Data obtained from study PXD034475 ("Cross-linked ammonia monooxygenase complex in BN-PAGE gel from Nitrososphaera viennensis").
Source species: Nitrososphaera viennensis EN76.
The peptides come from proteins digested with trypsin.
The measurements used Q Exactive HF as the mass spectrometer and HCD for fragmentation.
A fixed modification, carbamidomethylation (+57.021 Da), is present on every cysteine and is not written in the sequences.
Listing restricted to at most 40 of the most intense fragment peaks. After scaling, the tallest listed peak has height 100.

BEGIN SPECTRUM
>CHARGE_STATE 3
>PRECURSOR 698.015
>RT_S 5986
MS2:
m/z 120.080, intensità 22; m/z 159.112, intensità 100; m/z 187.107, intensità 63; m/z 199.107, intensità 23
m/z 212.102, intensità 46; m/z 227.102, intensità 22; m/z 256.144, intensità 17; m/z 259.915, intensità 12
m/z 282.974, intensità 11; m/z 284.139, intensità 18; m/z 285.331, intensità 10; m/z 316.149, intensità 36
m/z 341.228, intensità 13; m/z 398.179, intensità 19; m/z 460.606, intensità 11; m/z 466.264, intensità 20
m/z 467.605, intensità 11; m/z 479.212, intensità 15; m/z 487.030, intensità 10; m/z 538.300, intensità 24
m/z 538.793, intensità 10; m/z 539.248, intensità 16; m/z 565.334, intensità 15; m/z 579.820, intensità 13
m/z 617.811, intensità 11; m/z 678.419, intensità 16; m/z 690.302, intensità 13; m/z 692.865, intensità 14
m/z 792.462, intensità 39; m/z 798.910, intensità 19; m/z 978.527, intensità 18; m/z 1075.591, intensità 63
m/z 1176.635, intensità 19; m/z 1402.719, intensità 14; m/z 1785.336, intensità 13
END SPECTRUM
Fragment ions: 466.264 y4; 565.334 y5; 678.419 y6; 792.462 y7; 978.527 y8; 1075.591 y9; 538.300 y9^2; 1176.635 y10; 1402.719 y12; 187.107 b2; 316.149 b3; 479.212 b4; 690.302 b6; 579.820 y10-H2O^2; 692.865 y12-H2O^2; 798.910 y14-NH3^2; 159.112 a2; 199.107 int TP; 212.102 int PN; 227.102 int PE; 256.144 int PW-CO; 284.139 int PW; 398.179 int PWN; 539.248 int PNPET; 120.080 imm F
Peptide: SVEYPNPETPWNLVFATK
Assignment confidence: near certain
Mods: none
Formula: C98H142N22O29
Theoretical neutral mass: 2091.0313 Da
Intensity explained: 86%
Backbone bonds with an ion: 11 of 17
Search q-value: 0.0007
Species: Nitrososphaera viennensis